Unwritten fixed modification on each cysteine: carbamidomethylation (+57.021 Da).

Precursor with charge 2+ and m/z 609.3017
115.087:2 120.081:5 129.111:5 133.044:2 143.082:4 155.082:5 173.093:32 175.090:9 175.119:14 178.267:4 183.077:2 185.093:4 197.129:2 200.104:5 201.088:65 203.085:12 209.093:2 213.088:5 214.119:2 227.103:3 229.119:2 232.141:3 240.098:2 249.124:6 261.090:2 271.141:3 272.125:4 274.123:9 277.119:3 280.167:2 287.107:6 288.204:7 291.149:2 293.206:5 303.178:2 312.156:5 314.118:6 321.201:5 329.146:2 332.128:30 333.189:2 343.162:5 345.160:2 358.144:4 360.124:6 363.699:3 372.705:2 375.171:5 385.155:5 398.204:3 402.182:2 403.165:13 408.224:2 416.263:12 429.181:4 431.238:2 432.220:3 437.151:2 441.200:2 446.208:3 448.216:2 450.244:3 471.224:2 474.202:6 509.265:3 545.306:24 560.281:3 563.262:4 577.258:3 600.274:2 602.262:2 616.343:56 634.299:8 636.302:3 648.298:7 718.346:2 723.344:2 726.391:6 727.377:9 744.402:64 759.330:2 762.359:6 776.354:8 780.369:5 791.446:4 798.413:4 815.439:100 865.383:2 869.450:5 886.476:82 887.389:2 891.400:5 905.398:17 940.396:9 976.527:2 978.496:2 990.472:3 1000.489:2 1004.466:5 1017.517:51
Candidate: AEMAAQAEQLR
Assignment confidence: firm
Mods: none
Molecular formula: C49H84N16O18S
Error: +1.5 ppm
Explained intensity: 74%
Cleavages seen: 9 of 10
Protein: hydroxymethylpyrimidine kinase (thiD, Q2K0X4)
Order taken from the database: A1-E2
Fragment ions: y_7 (815.439); y_8 (886.476); b_2 (201.088); y_6 (744.402); y_5 (616.343); y_9 (1017.517); a_2 (173.093); b_3 (332.128); y_4 (545.306); y_1 (175.119); b_4 (403.165); y_3 (416.263); internal MA (203.085); y_6-NH3 (727.377); internal MAA (274.123); internal MA-CO (175.090); y_2 (288.204); b_3-H2O (314.118); y_6-H2O (726.391); b_5 (474.202); y_8-NH3 (869.450); internal AQ (200.104); a_4 (375.171); b_4-H2O (385.155); y_7-NH3 (798.413); internal AA (143.082); internal AAQ (271.141); y_6-H2O^2 (363.699); y_9^2 (509.265); a_5 (446.208); y_7^2 (408.224); y_9-NH3 (1000.489); b_6 (602.262); internal EM (261.090); internal QAE (329.146); internal MAAQ (402.182); internal AA-CO (115.087); y_6^2 (372.705); b_2-H2O (183.077)

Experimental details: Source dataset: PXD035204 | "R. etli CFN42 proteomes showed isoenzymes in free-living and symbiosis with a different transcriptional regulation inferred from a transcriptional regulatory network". The sample comes from Rhizobium etli CFN 42. The digestion used trypsin. Acquired on LTQ with HCD.